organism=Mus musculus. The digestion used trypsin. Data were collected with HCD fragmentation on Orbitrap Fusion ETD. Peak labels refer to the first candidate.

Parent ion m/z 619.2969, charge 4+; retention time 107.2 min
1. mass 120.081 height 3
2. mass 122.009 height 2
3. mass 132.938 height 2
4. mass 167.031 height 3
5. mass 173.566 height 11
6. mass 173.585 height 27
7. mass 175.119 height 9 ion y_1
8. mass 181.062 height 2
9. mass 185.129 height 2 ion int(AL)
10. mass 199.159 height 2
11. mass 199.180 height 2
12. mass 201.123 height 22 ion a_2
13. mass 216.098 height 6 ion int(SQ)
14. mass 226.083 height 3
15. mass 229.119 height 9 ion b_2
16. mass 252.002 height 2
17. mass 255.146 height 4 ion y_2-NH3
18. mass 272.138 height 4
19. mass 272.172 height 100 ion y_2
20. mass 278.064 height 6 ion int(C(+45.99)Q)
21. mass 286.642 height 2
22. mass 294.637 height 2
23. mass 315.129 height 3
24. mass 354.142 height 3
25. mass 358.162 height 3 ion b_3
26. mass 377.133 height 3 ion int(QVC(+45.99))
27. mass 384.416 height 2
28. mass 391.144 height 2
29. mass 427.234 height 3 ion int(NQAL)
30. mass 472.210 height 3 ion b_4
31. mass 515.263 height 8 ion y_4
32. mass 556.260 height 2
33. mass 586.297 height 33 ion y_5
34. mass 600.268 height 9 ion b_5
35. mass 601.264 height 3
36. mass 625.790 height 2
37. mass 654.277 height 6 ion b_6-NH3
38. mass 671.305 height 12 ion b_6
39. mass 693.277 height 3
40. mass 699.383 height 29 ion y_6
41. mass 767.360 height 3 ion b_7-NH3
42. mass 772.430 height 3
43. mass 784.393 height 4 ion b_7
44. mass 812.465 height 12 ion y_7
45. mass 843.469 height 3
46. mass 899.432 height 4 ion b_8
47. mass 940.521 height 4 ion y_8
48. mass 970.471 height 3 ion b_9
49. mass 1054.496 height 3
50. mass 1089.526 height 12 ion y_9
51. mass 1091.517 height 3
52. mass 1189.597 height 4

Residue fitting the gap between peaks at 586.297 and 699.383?
The separation is 113.086, consistent with leucine or isoleucine (L/I) at residue mass 113.084.

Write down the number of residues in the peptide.
22 residues.

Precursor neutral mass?
2473.158 Da [(m/z − 1.00728) × 4].

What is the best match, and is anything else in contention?
DLENQALDATSQVC(+45.99)QILAQDPR
Confidence: confident, 99%

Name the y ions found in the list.
y1, y2, y4, y5, y6, y7, y8 and y9.

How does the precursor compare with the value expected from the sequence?
theoretical_mz=619.2967; error=+0.3 ppm.